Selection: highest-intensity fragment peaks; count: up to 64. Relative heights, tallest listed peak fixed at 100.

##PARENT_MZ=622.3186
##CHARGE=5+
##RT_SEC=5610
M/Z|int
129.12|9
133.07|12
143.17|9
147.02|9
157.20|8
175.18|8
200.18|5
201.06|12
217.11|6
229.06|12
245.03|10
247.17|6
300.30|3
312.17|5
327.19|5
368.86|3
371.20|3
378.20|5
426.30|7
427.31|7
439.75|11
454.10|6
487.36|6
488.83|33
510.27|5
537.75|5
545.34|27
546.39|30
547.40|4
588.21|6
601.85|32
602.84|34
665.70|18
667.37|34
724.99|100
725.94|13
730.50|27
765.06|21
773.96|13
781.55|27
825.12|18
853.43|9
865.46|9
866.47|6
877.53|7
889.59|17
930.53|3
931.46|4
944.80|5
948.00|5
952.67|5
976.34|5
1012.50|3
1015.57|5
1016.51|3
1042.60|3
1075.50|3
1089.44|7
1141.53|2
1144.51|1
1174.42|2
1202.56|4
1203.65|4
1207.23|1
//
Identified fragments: {"175.18": "y1 +R", "439.75": "y7(2+)", "546.39": "y9(2+) +NV", "602.84": "y10(2+) +L", "667.37": "y11(2+) +E", "724.99": "y12(2+) +D", "781.55": "y13(2+) +L", "825.12": "y14(2+) +S", "889.59": "y15(2+) +E", "853.43": "y22(3+)", "454.10": "b4", "976.34": "b9", "488.83": "b9(2+)", "1089.44": "b10 +I", "545.34": "b10(2+)", "1202.56": "b11 +I", "601.85": "b11(2+)", "665.70": "b12(2+) +Q", "730.50": "b13(2+) +E", "773.96": "b14(2+) +S", "952.67": "b17(2+) +LDE", "157.20": "y1-H2O", "229.06": "y2-NH3", "765.06": "b14-H2O(2+)", "1203.65": "b11 13C"}
Best match: MANHPRPGDIIQESLDELNVSLREFAR
Confidence: 99%
Modified residues: none; Molecular formula: C133H215N41O43S; Theoretical neutral mass: 3106.5618 Da; Precursor error: -1.7 ppm; Matched intensity: 70%; Observed mass: 3106.557 Da; Order taken from the database: M1-H4, R6-D9, N19-V20, S21-A26

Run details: The proteins were cleaved with trypsin. How were the spectra acquired? On Orbitrap Fusion, using HCD. MS2 resolution: low (0.5 m/z tolerance).